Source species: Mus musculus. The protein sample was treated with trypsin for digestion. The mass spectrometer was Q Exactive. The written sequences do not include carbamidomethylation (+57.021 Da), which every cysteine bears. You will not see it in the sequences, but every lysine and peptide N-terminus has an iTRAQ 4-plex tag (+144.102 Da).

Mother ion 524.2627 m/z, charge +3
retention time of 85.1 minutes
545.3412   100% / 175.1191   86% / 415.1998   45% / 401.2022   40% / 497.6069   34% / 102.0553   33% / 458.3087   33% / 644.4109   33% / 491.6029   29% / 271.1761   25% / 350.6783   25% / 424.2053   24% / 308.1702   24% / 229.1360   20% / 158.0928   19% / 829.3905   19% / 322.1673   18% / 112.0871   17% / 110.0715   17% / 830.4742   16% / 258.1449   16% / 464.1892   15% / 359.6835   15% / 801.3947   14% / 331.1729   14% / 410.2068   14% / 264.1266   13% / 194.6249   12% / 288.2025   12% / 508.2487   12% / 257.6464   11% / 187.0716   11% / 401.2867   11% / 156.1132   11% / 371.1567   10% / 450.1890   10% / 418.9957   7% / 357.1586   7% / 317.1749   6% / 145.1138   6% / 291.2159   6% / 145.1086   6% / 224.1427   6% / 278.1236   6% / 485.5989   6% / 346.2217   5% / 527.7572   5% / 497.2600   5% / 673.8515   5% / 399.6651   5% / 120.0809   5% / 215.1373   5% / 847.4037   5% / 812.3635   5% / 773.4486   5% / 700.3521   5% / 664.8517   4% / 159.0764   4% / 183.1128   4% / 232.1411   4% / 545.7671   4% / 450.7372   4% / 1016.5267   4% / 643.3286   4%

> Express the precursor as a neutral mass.
It is 1569.766 Da, since (m/z − 1.00728) × 3 gives that value.

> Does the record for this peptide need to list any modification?
Yes, report phosphorylation on S3.

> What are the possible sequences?
SRS[+79.9663]GEGEVSGLLR (strong)

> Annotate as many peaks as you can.
* 175.12 = y1
* 288.20 = y2
* 401.29 = y3
* 458.31 = y4
* 545.34 = y5
* 644.41 = y6
* 773.45 = y7
* 830.47 = y8
* 1016.53 = y10
* 232.14 = b1
* 194.62 = b2++
* 278.12 = b3++
* 371.16 = b5++
* 399.67 = b6++
* 464.19 = b7++
* 158.09 = y1-NH3
* 271.18 = y2-NH3
* 229.14 = b3-H3PO4++
* 257.65 = b4-H3PO4++
* 643.33 = b5-H3PO4
* 322.17 = b5-H3PO4++
* 700.35 = b6-H3PO4
* 350.68 = b6-H3PO4++
* 829.39 = b7-H3PO4
* 415.20 = b7-H3PO4++
* 508.25 = b9-H3PO4++
* 491.60 = prec-H3PO4+++
* 159.08 = internal GE-CO
* 187.07 = internal GE
* 258.14 = internal SGL
* 102.06 = immonium E
* 112.09 = immonium R-NH3
* 145.11 = whole tag